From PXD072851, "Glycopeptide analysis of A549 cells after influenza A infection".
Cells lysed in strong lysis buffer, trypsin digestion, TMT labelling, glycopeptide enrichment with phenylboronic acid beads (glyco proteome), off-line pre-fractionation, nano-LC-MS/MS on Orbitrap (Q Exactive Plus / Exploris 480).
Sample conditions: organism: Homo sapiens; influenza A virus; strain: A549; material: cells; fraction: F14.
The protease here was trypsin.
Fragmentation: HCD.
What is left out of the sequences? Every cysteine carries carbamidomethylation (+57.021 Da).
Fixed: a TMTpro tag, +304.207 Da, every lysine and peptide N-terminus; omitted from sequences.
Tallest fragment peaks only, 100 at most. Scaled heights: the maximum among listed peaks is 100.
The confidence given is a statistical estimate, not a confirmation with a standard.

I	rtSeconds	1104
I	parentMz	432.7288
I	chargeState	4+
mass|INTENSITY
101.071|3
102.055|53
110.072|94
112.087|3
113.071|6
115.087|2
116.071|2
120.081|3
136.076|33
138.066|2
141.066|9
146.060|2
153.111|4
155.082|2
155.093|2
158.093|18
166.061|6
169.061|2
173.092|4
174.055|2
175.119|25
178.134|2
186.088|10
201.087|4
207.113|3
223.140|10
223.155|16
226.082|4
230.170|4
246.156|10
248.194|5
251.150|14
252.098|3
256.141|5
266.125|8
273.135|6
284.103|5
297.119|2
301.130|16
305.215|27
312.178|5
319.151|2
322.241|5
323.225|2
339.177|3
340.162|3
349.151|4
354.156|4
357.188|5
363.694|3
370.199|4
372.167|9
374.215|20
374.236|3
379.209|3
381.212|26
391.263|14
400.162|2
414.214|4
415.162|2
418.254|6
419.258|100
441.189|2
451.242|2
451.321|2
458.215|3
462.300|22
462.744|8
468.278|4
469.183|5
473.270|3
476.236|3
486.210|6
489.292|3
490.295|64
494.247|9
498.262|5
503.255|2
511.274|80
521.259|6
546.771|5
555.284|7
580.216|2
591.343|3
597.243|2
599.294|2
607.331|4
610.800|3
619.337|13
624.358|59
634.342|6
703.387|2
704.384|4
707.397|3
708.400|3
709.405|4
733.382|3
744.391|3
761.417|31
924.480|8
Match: NAENAYHIHQAR, confident
Mods: only the fixed ones | Mass error: +2.1 ppm | Backbone bonds with an ion: 11 of 11 | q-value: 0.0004 | Source protein: Chromatin-remodeling ATPase INO80 (INO80, Q9ULG1) | Location: 454-465
Peak identities: b1 = 419.258; immonium H = 110.072; y4 = 511.274; b2 = 490.295; y5 = 624.358; immonium E = 102.055; immonium Y = 136.076; y6 = 761.417; cleaved tag = 305.215; y6++ = 381.212; y1 = 175.119; a2 = 462.300; y3 = 374.215; y1-NH3 = 158.093; int HI-CO = 223.155; int YH = 301.130; a1 = 391.263; int HI = 251.150; b3 = 619.337; y2 = 246.156; int NA = 186.088; int AYH = 372.167; y4-NH3 = 494.247; y7++ = 462.744; y7 = 924.480; int HQ = 266.125; y9++ = 555.284; int YH-CO = 273.135; int NAYH = 486.210; y8++ = 498.262; y4++ = 256.141; y3-NH3 = 357.188; y9-NH3++ = 546.771; int NAY = 349.151; y5-NH3 = 607.331; int AE = 201.087; int YHI = 414.214; int AE-CO = 173.092; int IHQ = 379.209; immonium R-NH3 = 112.087; a3 = 591.343; y6-NH3 = 744.391; y10-H2O++ = 610.800; b2-NH3 = 473.270; b4 = 733.382; immonium Q = 101.071